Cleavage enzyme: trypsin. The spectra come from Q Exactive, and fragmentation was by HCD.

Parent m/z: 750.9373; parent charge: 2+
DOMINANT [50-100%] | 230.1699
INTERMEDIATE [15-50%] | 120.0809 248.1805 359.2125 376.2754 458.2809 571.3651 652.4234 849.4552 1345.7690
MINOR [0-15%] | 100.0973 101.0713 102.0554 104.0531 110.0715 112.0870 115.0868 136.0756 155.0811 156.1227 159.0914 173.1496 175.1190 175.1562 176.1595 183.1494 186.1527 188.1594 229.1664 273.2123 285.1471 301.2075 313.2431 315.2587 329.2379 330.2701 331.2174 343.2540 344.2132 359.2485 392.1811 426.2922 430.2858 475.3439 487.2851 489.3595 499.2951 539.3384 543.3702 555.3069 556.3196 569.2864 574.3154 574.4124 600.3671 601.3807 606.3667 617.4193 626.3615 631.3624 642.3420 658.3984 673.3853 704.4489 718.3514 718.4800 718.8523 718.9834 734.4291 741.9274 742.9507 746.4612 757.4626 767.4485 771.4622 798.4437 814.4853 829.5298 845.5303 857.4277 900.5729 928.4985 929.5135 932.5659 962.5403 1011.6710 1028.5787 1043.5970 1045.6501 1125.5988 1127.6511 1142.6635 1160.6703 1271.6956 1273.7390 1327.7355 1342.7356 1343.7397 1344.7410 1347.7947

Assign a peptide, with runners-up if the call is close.
1) (+229.16)-EVLYDLYK(+229.16) (almost certain, 99%)

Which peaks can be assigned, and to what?
102.0554 imm. E | 136.0756 imm. Y | 230.1699 whole tag | 331.2174 a1 | 359.2125 b1 | 359.2485 y1-NH3 | 376.2754 y1 | 392.1811 int LYD | 430.2858 a2 | 458.2809 b2 | 539.3384 y2 | 543.3702 a3 | 571.3651 b3 | 652.4234 y3 | 734.4291 b4 | 741.9274 precursor-H2O^2 | 767.4485 y4 | 849.4552 b5 | 962.5403 b6 | 1043.5970 y6 | 1125.5988 b7 | 1142.6635 y7

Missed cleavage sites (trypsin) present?
None were missed.

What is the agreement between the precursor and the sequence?
Calculation gives m/z 750.9393, hence an error of -2.7 ppm.

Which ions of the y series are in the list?
y1, y2, y3, y4, y6 and y7.

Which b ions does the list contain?
b1, b2, b3, b4, b5, b6 and b7.